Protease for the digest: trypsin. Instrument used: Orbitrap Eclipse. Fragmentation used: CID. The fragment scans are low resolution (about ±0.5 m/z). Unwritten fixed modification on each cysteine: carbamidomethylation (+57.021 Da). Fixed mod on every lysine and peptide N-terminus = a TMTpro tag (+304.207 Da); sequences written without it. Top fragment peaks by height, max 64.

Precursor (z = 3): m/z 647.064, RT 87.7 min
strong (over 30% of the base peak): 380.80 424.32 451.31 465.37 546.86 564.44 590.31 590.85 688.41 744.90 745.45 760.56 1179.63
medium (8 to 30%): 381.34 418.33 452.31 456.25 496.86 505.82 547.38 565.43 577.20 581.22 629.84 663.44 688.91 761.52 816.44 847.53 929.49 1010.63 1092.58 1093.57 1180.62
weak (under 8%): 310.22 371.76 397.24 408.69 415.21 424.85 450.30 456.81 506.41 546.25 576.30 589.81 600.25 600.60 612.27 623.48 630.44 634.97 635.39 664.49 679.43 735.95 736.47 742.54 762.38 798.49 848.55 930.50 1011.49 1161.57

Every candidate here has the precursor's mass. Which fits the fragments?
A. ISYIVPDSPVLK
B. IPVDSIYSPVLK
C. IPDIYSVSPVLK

Candidate B.

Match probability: 0.99
Annotated peaks: 451.31 [y1+]; 760.56 [y4+]; 590.31 [b8++]; 380.80 [y4++]; 546.86 [b7++]; 744.90 [b11++]; 564.44 [y2+]; 1179.63 [b8+]; 688.41 [b10++]; 465.37 [b6++]; 424.32 [y5++]; 929.49 [b6+]; 847.53 [y5+]; 1092.58 [b7+]; 456.25 [b6-H2O++]; 1180.62 [b8+ M+1]; 629.84 [b9-H2O++]; 505.82 [y6++]; 663.44 [y3+]; 418.33 [b1+]; 496.86 [y6-H2O++]; 1010.63 [y6+]; 452.31 [y1+ M+1]; 581.22 [b8-H2O++]; 565.43 [y2+ M+1]; 1093.57 [b7+ M+1]; 816.44 [b5+]; 848.55 [y5+ M+1]; 930.50 [b6+ M+1]; 798.49 [b5-H2O+]; 679.43 [b10-H2O++]; 742.54 [y4-H2O+]; 735.95 [b11-H2O++]; 1011.49 [y6+ M+1]; 664.49 [y3+ M+1]